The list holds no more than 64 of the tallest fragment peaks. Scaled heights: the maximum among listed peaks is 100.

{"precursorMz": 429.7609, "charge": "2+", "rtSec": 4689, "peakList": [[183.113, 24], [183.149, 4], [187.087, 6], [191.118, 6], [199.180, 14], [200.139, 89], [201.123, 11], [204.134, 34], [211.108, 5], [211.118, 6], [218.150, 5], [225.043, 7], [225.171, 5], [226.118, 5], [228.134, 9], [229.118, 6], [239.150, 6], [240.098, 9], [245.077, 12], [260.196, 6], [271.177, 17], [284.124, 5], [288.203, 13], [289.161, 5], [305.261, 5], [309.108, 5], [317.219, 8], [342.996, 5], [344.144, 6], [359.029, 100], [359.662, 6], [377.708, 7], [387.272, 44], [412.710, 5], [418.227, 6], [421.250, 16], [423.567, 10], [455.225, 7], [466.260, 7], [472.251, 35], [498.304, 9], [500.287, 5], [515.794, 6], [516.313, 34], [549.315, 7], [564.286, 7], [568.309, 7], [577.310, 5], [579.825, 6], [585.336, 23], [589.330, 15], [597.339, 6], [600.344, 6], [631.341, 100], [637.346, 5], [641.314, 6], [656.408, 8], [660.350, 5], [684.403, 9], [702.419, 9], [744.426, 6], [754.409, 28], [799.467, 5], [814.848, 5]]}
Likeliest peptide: RLSDLVR, 98%
Intensity explained: 19% | Bond coverage: 5 of 6 | Precursor neutral mass: 857.507 Da | Residues the ladder does not order: S3-D4
Ions assigned: {"387.272": "y3", "421.250": "parent-NH3^2+", "455.225": "b4-NH3", "472.251": "b4", "568.309": "b5-NH3", "585.336": "b5", "589.330": "y5", "656.408": "a6", "684.403": "b6", "702.419": "y6"}

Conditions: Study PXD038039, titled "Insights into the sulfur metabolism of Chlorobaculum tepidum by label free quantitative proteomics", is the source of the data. The sample derives from Chlorobaculum tepidum TLS. Experimental condition: material: whole cell lysate; time: 40 hours post incubation. Enzyme used for proteolysis: trypsin. Ion dissociation was performed by HCD.